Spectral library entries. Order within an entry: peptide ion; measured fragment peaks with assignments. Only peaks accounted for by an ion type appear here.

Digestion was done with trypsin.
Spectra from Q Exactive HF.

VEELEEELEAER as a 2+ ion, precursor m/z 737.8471
229.118[100] b2,
1004.448[70] y8,
201.123[65] a2,
358.160[62] b3,
875.409[61] y7,
1117.542[50] y9,
1246.584[49] y10,
375.197[46] y3,
215.138[36] internal-EL-CO,
175.119[36] y1,
504.242[34] y4,
746.367[32] y6,
617.328[29] y5,
372.177[29] internal-EEL,
243.134[26] internal-EL,
259.093[24] internal-EE,
354.166[12] internal-EEL-H2O,
987.445[10] y8-H2O isotope,
1228.557[9] y10-H2O,
986.449[8] y8-H2O,
857.406[8] y7-H2O,
241.080[6] internal-EE-H2O,
225.123[6] internal-EL-H2O,
231.098[6] internal-EE-CO
Match confidence: 99%

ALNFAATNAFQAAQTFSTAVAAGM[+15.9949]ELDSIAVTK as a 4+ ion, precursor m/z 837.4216
874.433[100] b9,
248.159[97] y2,
299.171[84] b3,
1179.590[78] y11,
418.263[75] y4,
185.128[75] b2,
618.382[65] y6,
1321.655[59] y13,
517.274[56] b5,
333.155[51] internal-NFA,
733.413[44] y7,
157.133[34] a2,
846.492[33] y8,
1250.628[28] y12,
276.135[28] internal-FQ,
429.208[26] b4-NH3,
347.228[24] y3,
1122.574[24] y10,
1420.738[23] y14,
672.330[22] b7-NH3,
588.304[20] b6,
230.148[20] y2-H2O,
290.148[15] internal-FAA,
200.103[13] internal-QA
Match confidence: 99%

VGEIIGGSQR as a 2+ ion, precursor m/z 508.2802
504.251[100] y5,
617.335[88] y6,
286.139[58] b3,
157.097[27] b2,
730.417[26] y7,
916.486[21] y9,
300.155[19] internal-GEI,
175.119[14] y1,
399.224[13] b4,
447.230[13] y4,
371.228[12] a4,
187.071[10] internal-GE,
258.144[9] a3,
215.139[8] internal-EI-CO,
487.225[7] y5-NH3,
243.133[6] internal-EI,
859.463[6] y8,
199.180[5] internal-II-CO,
486.241[3] y5-H2O,
158.091[2] y1-NH3,
303.176[2] y2,
413.240[1] internal-GEII,
227.175[1] internal-II,
390.208[1] y3
Match confidence: 90%
Other contenders: VGELIGGSQR (prob. 10%)